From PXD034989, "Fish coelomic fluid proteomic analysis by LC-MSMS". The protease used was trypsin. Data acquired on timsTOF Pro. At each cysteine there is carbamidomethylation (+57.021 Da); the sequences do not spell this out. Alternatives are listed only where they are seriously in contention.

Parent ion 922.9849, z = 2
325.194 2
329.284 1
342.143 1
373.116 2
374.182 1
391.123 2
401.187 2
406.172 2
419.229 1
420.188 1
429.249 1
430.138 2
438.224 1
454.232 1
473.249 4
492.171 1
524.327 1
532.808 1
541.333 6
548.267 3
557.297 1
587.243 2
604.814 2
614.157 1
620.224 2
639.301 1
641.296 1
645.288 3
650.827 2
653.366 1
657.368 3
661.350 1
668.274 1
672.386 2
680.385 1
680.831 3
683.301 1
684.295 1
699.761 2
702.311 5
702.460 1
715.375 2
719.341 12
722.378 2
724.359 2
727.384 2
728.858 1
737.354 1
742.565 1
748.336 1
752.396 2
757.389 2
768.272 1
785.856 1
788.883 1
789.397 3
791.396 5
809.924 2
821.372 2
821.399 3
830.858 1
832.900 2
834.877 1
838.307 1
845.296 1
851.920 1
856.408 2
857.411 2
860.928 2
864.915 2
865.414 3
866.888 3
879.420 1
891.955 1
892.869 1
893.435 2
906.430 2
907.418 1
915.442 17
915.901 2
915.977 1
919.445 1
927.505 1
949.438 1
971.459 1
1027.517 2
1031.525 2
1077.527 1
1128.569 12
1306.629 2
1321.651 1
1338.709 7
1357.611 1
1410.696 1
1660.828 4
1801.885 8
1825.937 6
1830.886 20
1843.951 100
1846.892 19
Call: IADKLEGSIEQITDQGK
Conf.: 90%
Mods: none
Formula: C78H133N21O30
Measured neutral mass: 1843.955 Da
Stretches of unproven order: I1-A2, D3-L5, E6-S8, T13-D14, Q15-K17
Peaks accounted for:
541.333 b5
548.267 y5
661.350 y6
757.389 b14++
789.397 y7
927.505 b9
1031.525 y9
1660.828 y15